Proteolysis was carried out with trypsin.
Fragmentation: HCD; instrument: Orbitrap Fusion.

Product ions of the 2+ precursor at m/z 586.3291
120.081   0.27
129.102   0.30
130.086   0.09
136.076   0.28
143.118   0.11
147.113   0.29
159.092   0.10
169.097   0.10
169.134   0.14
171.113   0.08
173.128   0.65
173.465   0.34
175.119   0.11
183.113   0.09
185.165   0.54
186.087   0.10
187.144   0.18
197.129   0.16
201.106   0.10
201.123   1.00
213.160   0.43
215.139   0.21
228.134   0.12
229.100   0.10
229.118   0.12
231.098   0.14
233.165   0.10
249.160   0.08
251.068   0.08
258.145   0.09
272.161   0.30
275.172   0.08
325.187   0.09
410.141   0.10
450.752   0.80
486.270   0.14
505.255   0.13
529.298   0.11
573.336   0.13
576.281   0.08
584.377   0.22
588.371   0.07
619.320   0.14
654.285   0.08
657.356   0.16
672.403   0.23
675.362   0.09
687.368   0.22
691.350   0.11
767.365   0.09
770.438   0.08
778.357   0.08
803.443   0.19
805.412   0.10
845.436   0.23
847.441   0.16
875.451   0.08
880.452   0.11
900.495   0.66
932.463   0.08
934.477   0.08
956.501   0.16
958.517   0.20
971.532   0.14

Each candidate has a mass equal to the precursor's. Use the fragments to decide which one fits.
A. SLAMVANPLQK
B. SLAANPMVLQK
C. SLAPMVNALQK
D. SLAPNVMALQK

C fits best.

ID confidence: 99%
Explained peaks:
201.12 b2
450.75 y8²⁺
900.50 y8
173.13 a2
272.16 b3
129.10 y1-H2O
147.11 y1
672.40 y6
803.44 y7
971.53 y9
486.27 y9²⁺
573.34 y5
880.45 b9-NH3
201.11 PM-CO internal
186.09 NA internal
229.10 PM internal
169.10 AP internal
130.09 y1-NH3
258.15 y2-NH3
183.11 b2-H2O
275.17 y2